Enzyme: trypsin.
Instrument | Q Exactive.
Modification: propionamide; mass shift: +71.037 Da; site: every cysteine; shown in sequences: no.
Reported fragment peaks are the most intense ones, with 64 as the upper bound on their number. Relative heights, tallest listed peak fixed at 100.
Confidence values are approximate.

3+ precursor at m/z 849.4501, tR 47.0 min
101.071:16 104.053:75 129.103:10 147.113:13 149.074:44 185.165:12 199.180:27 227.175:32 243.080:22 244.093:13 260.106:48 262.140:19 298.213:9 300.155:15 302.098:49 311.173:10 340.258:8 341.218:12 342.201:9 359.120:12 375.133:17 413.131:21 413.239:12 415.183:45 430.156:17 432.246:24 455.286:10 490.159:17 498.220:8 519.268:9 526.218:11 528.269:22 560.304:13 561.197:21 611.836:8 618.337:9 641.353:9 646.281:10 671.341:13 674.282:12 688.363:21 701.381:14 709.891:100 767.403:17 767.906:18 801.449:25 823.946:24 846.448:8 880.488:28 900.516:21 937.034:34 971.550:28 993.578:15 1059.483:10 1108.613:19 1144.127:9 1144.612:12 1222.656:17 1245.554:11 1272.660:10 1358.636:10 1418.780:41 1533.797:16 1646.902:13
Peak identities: 709.891 = y13++; 104.053 = M immonium; 302.098 = internal-DDA; 260.106 = b2; 415.183 = internal-DDAI; 1418.780 = y13; 937.034 = y17++; 227.175 = internal-II; 880.488 = y16++; 971.550 = y9; 199.180 = internal-II-CO; 801.449 = y7; 432.246 = y4; 823.946 = y15++; 243.080 = b2-NH3; 561.197 = b5; 900.516 = y8; 688.363 = y6; 1108.613 = y10; 262.140 = y2; 767.906 = y14++ isotope; 430.156 = internal-QDDA; 490.159 = b4; 767.403 = y14++; 1222.656 = y11; 375.133 = b3; 1533.797 = y14; 101.071 = Q immonium; 300.155 = internal-DAI; 993.578 = y18++; 701.381 = y13-NH3++; 560.304 = y5; 1646.902 = y15; 244.093 = internal-QD; 147.113 = y1; 671.341 = y6-NH3; 341.218 = internal-VIQ; 413.239 = internal-DAII; 359.120 = internal-QDD; 674.282 = b6; 311.173 = internal-PVN; 129.103 = y1-H2O; 455.286 = internal-IILD; 1144.127 = y21++; 618.337 = internal-PVNHAV; 342.201 = internal-ILD; 298.213 = internal-AII; 519.268 = internal-PVNHA; 340.258 = internal-III; 611.836 = y11++
Proposed peptides:
#1 MQDDAIIILDPVNHAVIQQGLDK (confident)
Formula: C111H184N30O36S
Calculated mass: 2545.3210 Da
Precursor error: +2.9 ppm
Intensity explained: 85%
Bonds covered: 19 of 22